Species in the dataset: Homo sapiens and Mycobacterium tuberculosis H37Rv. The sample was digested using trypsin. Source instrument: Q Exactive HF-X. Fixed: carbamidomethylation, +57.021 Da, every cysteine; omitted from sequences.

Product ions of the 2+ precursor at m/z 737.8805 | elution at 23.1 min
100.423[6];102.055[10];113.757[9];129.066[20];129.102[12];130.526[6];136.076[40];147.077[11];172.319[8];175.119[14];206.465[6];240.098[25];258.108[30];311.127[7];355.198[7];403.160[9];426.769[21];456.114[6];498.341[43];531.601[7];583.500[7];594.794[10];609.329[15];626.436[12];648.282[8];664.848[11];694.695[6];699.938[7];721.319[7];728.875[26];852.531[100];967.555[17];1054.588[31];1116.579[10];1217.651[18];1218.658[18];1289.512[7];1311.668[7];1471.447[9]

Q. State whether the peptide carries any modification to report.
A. No reportable modification.

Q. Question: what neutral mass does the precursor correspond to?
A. 1473.746 Da = 2 × (m/z − 1.00728).

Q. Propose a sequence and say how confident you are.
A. {"EQYSDPEKPILR": "99%"}

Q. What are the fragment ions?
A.
ion	m/z
a1	102.055
immonium Y	136.076
y1	175.119
b2-H2O	240.098
b2	258.108
int PEK	355.198
b3-H2O	403.160
y7^2	426.769
y4	498.341
y10^2	609.329
y5	626.436
y11-NH3^2	664.848
precursor-H2O^2	728.875
y7	852.531
y8	967.555
y9	1054.588
y10	1217.651
y10 M+1	1218.658

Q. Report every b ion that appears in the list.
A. b2.

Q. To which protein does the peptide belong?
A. ESX-3 secretion system protein EccC3 (eccC3, P9WNA9, Mycobacterium tuberculosis), residues 350 to 361.

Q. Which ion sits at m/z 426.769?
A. It is y7^2 at m/z 426.769: the last 7 residues (PEKPILR), charge 2+.